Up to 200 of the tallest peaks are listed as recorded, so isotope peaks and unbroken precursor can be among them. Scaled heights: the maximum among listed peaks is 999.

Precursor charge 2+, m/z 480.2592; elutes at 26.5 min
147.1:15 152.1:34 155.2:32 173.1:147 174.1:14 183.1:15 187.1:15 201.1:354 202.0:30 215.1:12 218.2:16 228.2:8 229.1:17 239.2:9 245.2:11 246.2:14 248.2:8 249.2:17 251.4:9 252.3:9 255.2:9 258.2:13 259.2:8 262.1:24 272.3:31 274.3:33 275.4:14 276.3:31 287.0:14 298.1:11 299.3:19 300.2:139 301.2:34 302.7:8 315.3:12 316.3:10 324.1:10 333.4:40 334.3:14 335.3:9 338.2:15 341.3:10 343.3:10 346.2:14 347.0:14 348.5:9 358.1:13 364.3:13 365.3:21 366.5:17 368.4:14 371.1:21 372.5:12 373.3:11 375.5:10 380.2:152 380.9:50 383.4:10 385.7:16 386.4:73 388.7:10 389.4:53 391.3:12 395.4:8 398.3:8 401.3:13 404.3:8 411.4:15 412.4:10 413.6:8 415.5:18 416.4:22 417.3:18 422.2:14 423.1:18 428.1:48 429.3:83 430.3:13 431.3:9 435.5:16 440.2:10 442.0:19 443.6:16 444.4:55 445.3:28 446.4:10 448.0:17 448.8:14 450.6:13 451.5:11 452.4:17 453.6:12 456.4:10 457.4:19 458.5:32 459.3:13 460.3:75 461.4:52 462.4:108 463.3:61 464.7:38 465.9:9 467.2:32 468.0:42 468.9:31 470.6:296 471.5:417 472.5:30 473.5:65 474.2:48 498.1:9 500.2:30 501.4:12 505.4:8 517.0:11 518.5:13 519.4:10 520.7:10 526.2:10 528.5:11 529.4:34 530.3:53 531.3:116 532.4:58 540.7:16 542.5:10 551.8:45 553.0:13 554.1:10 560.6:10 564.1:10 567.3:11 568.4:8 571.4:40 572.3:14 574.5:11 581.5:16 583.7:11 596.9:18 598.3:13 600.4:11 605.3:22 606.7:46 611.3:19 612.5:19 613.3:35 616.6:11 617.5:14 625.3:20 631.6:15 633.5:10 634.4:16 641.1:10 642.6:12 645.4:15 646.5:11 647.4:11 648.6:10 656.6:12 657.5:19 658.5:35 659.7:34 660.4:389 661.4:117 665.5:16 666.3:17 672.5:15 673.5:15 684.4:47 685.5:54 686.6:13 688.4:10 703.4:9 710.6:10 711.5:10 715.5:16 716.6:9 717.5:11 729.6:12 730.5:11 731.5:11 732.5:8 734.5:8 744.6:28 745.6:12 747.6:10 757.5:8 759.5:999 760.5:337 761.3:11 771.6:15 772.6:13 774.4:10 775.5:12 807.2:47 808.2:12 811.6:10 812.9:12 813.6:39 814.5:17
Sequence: AEVEAALEK
Match probability: 99%
PTMs: none
Chemical formula: C41H70N10O16
Explained intensity: 49%
Backbone bonds with an ion: 6 of 8
Neutral mass: 958.504 Da
Residues the ladder does not order: A1-E2, E8-K9
Ions assigned: a2 = 173.1, b2 = 201.1, y2 = 276.3, b3 = 300.2, y7++ = 380.2, y3 = 389.4, b4 = 429.3, b4 iso1 = 430.3, y4 = 460.3, p-H2O++ = 471.5, b5 = 500.2, b5 iso1 = 501.4, y5 = 531.3, b6 = 571.4, b6 iso1 = 572.3, y6 = 660.4, y6 iso1 = 661.4, b7 = 684.4, y7 = 759.5, y7 iso1 = 760.5

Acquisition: Species sampled: Homo sapiens. Calu-3 lung epithelial cells were grown submerged (non-polarized) or at air-liquid interface (polarized) and profiled by label-free proteomics. The study asks which pathways differ between the two culture conditions and how polarization affects SARS-CoV-2 susceptibility. Sample conditions: strain: Calu-3; material: lung epithelial cells. Protease: trypsin. The fragmentation method was CID, and the measurements were made on LTQ Orbitrap Velos. MS2 resolution: low (0.5 m/z tolerance).